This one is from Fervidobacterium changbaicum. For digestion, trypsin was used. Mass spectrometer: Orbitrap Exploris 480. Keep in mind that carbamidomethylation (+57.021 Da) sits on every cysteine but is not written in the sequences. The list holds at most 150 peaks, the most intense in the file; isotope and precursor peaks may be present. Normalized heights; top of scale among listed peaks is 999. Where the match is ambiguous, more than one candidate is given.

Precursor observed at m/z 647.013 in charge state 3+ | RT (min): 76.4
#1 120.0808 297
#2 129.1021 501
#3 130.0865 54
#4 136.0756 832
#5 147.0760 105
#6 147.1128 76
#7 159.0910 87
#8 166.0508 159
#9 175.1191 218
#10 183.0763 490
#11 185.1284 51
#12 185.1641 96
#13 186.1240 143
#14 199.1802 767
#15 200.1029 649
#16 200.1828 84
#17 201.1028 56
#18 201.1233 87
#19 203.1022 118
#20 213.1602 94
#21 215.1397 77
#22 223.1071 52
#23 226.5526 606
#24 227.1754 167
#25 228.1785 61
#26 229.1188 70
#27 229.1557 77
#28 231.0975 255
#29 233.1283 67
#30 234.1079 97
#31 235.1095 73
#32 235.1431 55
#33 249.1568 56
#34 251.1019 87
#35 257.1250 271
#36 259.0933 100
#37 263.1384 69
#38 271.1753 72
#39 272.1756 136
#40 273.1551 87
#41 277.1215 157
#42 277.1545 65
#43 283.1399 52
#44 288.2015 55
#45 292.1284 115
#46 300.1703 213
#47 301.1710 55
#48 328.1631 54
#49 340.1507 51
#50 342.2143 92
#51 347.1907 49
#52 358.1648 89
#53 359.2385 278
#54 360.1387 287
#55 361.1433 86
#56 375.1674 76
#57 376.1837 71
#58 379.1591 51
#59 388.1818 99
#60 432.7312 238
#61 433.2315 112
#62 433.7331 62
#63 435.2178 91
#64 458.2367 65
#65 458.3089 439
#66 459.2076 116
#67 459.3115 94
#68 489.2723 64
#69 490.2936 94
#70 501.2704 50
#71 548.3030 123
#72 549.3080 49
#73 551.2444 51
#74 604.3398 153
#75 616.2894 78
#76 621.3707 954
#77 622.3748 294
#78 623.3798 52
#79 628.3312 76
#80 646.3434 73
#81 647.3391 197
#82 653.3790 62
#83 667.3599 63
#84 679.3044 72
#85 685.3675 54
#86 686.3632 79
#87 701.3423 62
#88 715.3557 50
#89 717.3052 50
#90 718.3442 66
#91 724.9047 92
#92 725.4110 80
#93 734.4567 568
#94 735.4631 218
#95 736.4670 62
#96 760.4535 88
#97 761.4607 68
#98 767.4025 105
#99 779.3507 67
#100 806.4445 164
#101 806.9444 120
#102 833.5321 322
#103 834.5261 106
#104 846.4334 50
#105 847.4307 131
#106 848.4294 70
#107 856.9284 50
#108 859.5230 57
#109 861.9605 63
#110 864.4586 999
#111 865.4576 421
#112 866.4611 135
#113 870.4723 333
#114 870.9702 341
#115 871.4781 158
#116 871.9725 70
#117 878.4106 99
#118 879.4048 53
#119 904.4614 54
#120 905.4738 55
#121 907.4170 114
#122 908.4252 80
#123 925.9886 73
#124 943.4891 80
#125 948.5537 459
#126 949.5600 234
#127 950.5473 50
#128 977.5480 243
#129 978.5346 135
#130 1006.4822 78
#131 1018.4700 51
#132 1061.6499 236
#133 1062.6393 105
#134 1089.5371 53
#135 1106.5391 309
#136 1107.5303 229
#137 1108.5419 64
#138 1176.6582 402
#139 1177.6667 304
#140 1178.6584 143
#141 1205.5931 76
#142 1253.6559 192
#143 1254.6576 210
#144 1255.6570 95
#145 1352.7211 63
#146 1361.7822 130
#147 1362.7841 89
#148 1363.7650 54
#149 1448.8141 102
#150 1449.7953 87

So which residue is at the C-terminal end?
Arginine [R].

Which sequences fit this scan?
AQGAYSGKDIDVLYVALR
Confidence: high, 99%

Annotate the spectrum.
imm(Y) (136.0756), y1 (175.1191), b2-NH3 (183.0763), internal-AL (185.1284), internal-VL-CO (185.1641), internal-GK (186.1240), b2 (200.1029), internal-DI-CO (201.1233), internal-VL (213.1602), internal-YS-CO (223.1071), internal-DI (229.1188), internal-AY (235.1095), internal-YV-CO (235.1431), internal-YS (251.1019), b3 (257.1250), internal-YV (263.1384), y2-NH3 (271.1753), internal-SGK (273.1551), internal-LY (277.1545), y2 (288.2015), internal-GAY (292.1284), b4 (328.1631), y3-NH3 (342.2143), y3 (359.2385), internal-GAYS (379.1591), internal-SGKD (388.1818), y4 (458.3089), y4 iso1 (459.3115), y5-NH3 (604.3398), y5 (621.3707), y5 iso1 (622.3748), y5 iso2 (623.3798), y13^2 (724.9047), y13^2 iso1 (725.4110), y6 (734.4567), y6 iso1 (735.4631), y6 iso2 (736.4670), y14^2 (806.4445), y14^2 iso1 (806.9444), y7 (833.5321), y16-NH3^2 (861.9605), y16^2 (870.4723), y16^2 iso1 (870.9702), y16^2 iso2 (871.4781), y16^2 iso3 (871.9725), b9 (878.4106), y17-NH3^2 (925.9886), y8 (948.5537), y8 iso1 (949.5600), y9 (1061.6499), y10 (1176.6582), y10 iso1 (1177.6667), b12 (1205.5931), y12 (1361.7822), y12 iso1 (1362.7841), y13 (1448.8141)

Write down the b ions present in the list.
b2, b3, b4, b9 and b12.

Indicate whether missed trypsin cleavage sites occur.
n = 1; after K8.